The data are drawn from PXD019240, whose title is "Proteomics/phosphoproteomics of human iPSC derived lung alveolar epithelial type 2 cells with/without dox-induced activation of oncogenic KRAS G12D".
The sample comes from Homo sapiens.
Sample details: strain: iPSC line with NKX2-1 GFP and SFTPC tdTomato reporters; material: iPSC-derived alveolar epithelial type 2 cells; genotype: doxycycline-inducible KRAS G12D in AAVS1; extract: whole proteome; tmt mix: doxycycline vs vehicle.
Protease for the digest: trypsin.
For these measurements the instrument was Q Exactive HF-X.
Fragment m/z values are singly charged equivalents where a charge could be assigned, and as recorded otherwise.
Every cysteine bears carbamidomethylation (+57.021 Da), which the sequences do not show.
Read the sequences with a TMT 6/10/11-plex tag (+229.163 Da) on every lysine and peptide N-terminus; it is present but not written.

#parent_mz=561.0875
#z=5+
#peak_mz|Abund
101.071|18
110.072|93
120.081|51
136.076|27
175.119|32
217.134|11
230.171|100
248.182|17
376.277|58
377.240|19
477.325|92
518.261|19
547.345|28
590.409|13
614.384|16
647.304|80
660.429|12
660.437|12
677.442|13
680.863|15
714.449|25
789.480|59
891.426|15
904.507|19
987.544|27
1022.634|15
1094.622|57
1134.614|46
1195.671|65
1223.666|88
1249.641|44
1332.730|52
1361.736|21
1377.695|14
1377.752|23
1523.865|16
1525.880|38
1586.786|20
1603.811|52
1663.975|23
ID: FLGLYRDEHQDFM[Oxidation]DEQKR [secure, 99%]
Modifications: oxidation on M13 | Molecular formula: C118[13C]8H191N31[15N]2O37S | Calculated monoisotopic mass: 2800.4008 Da | Precursor mass error: +0.1 ppm | Cleavages seen: 11 of 17 | Protein match: Small ribosomal subunit protein mS33 (MRPS33, Q9Y291) | Protein's organism: Homo sapiens | Observed mass: 2800.401 Da
Annotated peaks: immonium Q = 101.071, immonium H = 110.072, immonium F = 120.081, immonium Y = 136.076, y1 = 175.119, whole tag = 230.171, b1 = 377.240, b3 = 547.345, b4 = 660.429, y3 = 660.437, b9²⁺ = 680.863, y4 = 789.480, y5 = 904.507, y6-CH4SO = 987.544, b7 = 1094.622, y7-CH4SO = 1134.614, a8 = 1195.671, b8 = 1223.666, y8-CH4SO = 1249.641, y9-CH4SO = 1377.695, b11-NH3 = 1586.786, b11 = 1603.811